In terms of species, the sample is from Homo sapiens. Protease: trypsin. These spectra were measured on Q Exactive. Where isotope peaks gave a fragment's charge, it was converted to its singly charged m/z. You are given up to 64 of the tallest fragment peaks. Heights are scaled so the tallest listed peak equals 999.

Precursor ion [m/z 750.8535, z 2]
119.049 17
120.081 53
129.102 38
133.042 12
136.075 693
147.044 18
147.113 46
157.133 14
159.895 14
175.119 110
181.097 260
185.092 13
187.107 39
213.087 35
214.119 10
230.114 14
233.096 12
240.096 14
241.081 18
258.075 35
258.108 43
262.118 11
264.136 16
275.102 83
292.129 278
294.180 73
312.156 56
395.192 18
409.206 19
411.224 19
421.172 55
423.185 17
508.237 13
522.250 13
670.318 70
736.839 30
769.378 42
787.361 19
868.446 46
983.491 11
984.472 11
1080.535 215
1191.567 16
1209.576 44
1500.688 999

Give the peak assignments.
147.113 y1
294.180 y2
409.206 y3
670.318 y5
868.446 y7
1080.535 y9
1209.576 y10
292.129 b2
421.172 b3
129.102 y1-H2O
1191.567 y10-H2O
275.102 b2-NH3
264.136 a2
1500.688 precursor
185.092 int(PD-CO)
213.087 int(PD)
214.119 int(VN)
230.114 int(QE-CO)
240.096 int(QE-H2O)
258.108 int(QE)
262.118 int(NF)
312.156 int(PDV)
411.224 int(PDVV)
120.081 immonium F
136.075 immonium Y

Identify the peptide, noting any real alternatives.
YQEPDVVNFDFK [firm, 99%]